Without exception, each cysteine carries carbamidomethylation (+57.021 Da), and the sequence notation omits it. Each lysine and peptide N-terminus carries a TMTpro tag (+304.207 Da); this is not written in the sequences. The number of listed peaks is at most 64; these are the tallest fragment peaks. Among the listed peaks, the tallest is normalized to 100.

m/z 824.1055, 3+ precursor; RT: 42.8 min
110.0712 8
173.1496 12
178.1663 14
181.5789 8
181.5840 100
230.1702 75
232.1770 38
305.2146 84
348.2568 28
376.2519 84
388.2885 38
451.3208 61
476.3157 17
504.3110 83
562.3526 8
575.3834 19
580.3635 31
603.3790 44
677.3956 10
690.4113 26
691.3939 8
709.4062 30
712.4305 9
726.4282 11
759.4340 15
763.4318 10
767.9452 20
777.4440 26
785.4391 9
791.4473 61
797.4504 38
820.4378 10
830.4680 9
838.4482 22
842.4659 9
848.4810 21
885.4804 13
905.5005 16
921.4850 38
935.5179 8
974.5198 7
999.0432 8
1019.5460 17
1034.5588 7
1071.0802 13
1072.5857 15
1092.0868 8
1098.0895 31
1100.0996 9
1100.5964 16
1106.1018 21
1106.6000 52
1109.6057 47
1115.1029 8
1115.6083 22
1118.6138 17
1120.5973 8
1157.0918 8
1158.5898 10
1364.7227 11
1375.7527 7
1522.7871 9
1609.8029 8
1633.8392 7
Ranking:
1. AQVSSAGNKT[Phospho]EEEK (prob. 0.99)
Mods: phosphorylation on T10 | Molecular formula: C83[13C]21H176N21[15N]6O38P | Theoretical neutral mass: 2469.2934 Da | Mass error: +0.5 ppm | Matched intensity: 53% | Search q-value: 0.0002 | Organism: Plasmodium falciparum | Neutral mass: 2469.295 Da | Residues the ladder does not order: none
What each peak is:
- cleaved tag, 305.2146
- a1, 348.2568
- b1, 376.2519
- y1, 451.3208
- a2, 476.3157
- b2, 504.3110
- y2-18, 562.3526
- a3, 575.3834
- y2, 580.3635
- b3, 603.3790
- y6-98^2, 677.3956
- b4, 690.4113
- y3-18, 691.3939
- y3, 709.4062
- b9^2, 726.4282
- b5-18, 759.4340
- b10-98^2, 767.9452
- b5, 777.4440
- p-98^3, 791.4473
- y4-18, 820.4378
- b6-18, 830.4680
- y4, 838.4482
- b6, 848.4810
- y11-98^2, 885.4804
- b7, 905.5005
- y5-98, 921.4850
- y13-98^2, 999.0432
- b8, 1019.5460

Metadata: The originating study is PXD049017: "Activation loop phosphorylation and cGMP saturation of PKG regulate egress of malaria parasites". Sample organism: Plasmodium falciparum 3D7. Recorded for this sample: strain: 3D7; material: schizonts; treatment: compound 2 for 2 h then washout for 15 min; extract: phosphopeptides (SMOAC TiO2 and Fe-NTA), high pH reversed-phase fraction; tmt mix: PKG-GFP control, pkg T695A and pkg T695E lines (rapamycin treated), 3 biological x 2 technical replicates; fraction: 4. Digestion: trypsin. These are HCD spectra acquired on Orbitrap Eclipse.